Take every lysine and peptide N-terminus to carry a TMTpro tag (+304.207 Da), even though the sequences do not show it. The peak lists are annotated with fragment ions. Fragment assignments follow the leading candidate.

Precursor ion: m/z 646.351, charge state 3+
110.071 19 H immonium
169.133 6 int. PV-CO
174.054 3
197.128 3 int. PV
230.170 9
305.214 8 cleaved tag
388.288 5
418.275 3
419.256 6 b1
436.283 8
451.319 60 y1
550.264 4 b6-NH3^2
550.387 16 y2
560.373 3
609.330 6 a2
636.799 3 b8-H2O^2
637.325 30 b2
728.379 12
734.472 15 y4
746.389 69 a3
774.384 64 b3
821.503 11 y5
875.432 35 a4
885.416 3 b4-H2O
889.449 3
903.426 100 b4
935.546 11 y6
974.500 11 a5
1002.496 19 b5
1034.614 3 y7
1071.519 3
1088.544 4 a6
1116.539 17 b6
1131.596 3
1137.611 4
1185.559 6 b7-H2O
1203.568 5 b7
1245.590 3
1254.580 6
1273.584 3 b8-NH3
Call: NW[+31.9898]HEVNSSPVK
How sure: 90%
Modifications: dioxidation on W2
Elemental formula: C73[13C]14H135N19[15N]4O26
Matched intensity: 89%
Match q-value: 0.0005
Taxon: Mus musculus
Precursor neutral mass: 1936.031 Da

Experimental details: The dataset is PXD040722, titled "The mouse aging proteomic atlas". In terms of species, the sample is from Mus musculus. The sample: strain: C57BL/6J; genotype: wild type; mixed in run: ages 6, 15, 24 and 30 months. For digestion, trypsin was used. Instrument | Orbitrap Fusion Lumos.